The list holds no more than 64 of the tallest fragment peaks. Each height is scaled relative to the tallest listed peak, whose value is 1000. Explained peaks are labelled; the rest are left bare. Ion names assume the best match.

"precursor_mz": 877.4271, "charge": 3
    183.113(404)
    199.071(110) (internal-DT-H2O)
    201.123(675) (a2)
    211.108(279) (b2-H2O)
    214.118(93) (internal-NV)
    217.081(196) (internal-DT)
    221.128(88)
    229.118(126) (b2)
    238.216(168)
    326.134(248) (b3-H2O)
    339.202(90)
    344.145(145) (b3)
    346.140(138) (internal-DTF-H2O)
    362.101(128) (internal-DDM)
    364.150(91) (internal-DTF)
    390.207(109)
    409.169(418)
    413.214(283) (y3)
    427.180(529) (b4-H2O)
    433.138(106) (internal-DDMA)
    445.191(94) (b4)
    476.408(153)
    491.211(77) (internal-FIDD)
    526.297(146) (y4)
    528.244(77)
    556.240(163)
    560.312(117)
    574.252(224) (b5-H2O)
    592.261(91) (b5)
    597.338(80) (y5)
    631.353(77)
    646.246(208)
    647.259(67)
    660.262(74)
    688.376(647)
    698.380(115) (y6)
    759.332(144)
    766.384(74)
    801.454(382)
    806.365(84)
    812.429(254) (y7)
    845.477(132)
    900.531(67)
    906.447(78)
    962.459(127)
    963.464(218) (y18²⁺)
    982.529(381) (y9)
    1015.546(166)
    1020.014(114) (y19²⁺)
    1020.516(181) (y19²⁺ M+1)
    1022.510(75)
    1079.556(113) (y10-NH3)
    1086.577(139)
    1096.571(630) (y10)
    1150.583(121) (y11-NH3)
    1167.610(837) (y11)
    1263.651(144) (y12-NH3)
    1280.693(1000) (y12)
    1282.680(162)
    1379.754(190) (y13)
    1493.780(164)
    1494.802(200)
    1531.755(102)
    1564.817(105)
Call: EVDTFIDDMANVLANGLNTALHEK, 99%
Elemental formula: C113H180N30O40S
Bond coverage: 15 of 23
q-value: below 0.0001
Organism: Bacillus atrophaeus
Residues the ladder does not order: E1-V2, D7-N11, G16-L17, H22-K24

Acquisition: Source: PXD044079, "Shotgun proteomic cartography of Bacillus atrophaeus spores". Organism(s): Bacillus atrophaeus ATCC 9372. The sample: strain: ATCC 9372; material: spores; extract: SDS-PAGE single band, trypsin digest. Enzyme used for proteolysis: trypsin. Analysis was carried out on Q Exactive HF.